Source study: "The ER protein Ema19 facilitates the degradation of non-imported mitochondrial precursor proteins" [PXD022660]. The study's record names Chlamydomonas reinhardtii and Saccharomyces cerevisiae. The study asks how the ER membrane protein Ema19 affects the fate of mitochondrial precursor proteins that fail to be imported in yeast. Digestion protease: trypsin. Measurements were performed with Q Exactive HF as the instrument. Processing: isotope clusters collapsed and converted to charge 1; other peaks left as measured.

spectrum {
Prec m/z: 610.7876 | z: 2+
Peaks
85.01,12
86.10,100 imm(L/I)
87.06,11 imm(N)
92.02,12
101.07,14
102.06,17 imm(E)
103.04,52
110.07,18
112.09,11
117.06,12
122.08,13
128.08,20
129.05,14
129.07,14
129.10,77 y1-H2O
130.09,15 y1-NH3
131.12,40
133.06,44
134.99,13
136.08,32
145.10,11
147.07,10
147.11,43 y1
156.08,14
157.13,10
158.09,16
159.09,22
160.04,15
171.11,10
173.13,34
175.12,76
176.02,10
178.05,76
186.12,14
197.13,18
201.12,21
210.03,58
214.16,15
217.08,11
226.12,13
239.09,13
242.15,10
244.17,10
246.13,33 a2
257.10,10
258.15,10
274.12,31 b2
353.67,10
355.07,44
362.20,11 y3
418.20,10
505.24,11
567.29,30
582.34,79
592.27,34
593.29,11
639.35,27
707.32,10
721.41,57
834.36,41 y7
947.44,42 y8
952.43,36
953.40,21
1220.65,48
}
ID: LC[Carbamidomethyl]LNDNENTK - 55%
Observed mass: 1219.561 Da